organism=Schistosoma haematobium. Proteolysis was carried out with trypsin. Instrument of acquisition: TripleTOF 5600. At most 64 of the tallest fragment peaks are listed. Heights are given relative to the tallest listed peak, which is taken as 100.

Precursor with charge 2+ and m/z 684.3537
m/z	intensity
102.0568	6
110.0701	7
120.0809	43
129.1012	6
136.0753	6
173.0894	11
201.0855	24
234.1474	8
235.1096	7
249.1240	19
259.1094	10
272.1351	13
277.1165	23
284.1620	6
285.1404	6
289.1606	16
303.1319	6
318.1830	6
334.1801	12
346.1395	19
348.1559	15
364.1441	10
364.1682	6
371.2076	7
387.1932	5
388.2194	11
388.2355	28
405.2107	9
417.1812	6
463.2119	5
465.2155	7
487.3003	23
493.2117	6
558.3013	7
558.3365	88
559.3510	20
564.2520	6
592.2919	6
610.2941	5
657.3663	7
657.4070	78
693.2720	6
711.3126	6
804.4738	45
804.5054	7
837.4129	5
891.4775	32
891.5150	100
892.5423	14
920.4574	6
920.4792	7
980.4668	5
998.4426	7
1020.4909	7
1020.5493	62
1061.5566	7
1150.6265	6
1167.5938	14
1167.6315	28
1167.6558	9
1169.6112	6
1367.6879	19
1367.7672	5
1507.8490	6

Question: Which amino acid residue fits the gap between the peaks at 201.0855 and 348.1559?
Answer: That is a gap of 147.0704, so it matches phenylalanine (F) (residue mass 147.0684).

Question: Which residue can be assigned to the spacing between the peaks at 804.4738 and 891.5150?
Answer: Delta = 87.0412; match: serine (S) (residue mass 87.0320).

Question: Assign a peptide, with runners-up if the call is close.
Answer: AEFESFVAVVNR - 99%

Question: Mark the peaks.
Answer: imm E = 102.0568 | imm F = 120.0809 | a2 = 173.0894 | b2 = 201.0855 | internal SF = 235.1096 | internal EF-CO = 249.1240 | internal EF-H2O = 259.1094 | y2-NH3 = 272.1351 | internal EF = 277.1165 | y2 = 289.1606 | internal FVA = 318.1830 | b3 = 348.1559 | y3-NH3 = 371.2076 | y3 = 388.2355 | internal SFVA = 405.2107 | y4 = 487.3003 | y5 = 558.3365 | y6 = 657.4070 | b6 = 711.3126 | y7 = 804.4738 | y8 = 891.5150 | b9 = 980.4668 | y9 = 1020.5493 | y10 = 1167.6315

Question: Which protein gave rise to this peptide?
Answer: Dipeptidyl peptidase 3 (MS3_08945, A0A095CCX8), residues 315 to 326; number of other genes with the same peptide: 2.

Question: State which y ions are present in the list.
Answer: y2, y3, y4, y5, y6, y7, y8, y9 and y10.